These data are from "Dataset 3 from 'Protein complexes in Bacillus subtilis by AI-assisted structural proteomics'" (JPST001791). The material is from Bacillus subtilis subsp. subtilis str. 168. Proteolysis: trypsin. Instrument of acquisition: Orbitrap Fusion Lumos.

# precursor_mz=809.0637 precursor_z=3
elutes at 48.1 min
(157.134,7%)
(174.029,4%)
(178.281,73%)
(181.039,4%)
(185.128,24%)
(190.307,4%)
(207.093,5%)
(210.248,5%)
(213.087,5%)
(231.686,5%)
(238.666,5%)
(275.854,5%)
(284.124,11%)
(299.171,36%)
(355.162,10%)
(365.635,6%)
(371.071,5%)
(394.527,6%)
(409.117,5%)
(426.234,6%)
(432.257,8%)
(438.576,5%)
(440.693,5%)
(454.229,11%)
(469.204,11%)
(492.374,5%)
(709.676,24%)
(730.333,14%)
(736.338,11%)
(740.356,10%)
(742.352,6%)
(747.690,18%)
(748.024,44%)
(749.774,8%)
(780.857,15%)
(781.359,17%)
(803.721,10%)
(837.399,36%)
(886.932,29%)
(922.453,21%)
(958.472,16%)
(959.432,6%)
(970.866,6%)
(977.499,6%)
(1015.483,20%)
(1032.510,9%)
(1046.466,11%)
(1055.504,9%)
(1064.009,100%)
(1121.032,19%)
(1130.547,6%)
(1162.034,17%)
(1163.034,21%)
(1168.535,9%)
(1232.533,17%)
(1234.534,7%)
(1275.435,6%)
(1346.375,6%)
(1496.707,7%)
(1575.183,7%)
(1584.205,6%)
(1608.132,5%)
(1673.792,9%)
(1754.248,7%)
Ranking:
1. LANPDAAVITNIGESHM(ox)QDLGSR - confident
Modifications: oxidation on M17; Theoretical neutral mass: 2424.1703 Da; Bonds covered: 12 of 22; Source protein: UDP-N-acetylmuramoyl-tripeptide--D-alanyl-D-alanine ligase (murF, P96613); Residues: 179-201; Species: Bacillus subtilis; Precursor neutral mass: 2424.169 Da
Ion assignments:
a2: 157.134
b2: 185.128
int(PD): 213.087
int(PDA): 284.124
b3: 299.171
int(PDAA): 355.162
y4: 432.257
int(PDAAV): 454.229
y20+++: 709.676
y13++: 730.333
y21+++: 747.690
y21+++ iso1: 748.024
y14++: 780.857
y14++ iso1: 781.359
y15++: 837.399
y16++: 886.932
y17++: 922.453
y8: 959.432
y19++: 1015.483
y9: 1046.466
y20-NH3++: 1055.504
y20++: 1064.009
y21++: 1121.032
y11-CH4SO: 1168.535
y11: 1232.533
y14-CH4SO: 1496.707
y15: 1673.792